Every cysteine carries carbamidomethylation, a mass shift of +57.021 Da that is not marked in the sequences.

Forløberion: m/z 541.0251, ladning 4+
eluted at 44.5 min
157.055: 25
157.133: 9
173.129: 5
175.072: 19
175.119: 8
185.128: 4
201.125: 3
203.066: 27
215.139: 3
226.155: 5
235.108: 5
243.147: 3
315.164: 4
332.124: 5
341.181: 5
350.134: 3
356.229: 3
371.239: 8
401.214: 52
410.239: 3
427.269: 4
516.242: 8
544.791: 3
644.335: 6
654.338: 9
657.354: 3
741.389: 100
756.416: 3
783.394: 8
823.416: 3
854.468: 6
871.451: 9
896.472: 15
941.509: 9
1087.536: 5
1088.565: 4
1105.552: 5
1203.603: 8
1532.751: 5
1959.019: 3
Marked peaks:
175.119 → y1
401.214 → y3
644.335 → y5
741.389 → y6
854.468 → y7
941.509 → y8
1088.565 → y9
544.791 → y9^2
1203.603 → y10
1532.751 → y13
1959.019 → y18
203.066 → b2
516.242 → b6
315.164 → b7^2
823.416 → b16^2
175.072 → a2
173.129 → int TV-CO
201.125 → int TV
226.155 → int PK
235.108 → int FS
243.147 → int GGK
332.124 → int DFS-H2O
341.181 → int PKD
350.134 → int DFS
356.229 → int GGKI
Possible peptides:
* SDAGGKIETVDFSIPKDPER: 0.99
Chemical formula: C93H149N25O34
Theoretical neutral mass: 2160.0699 Da
Precursor mass error: +0.7 ppm
Intensity explained: 73%
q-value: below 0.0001
From protein: D-xylose 1-dehydrogenase (NADP(+), D-xylono-1,5-lactone-forming) (SMACR_02411, A0A8S8ZI70)

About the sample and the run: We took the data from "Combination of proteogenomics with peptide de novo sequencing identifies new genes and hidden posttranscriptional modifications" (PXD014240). Sample organism: Sordaria macrospora. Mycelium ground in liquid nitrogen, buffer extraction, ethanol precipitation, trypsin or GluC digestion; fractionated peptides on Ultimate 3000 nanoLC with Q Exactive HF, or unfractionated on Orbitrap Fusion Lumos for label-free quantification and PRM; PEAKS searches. Recorded for this sample: strain: R19027 (wild type); genotype: wild type; genome: PRJNA391581; material: mycelium; time: 7 days; medium: BMM liquid medium; method: trypsin digestion, pH 8. Enzyme used for proteolysis: trypsin.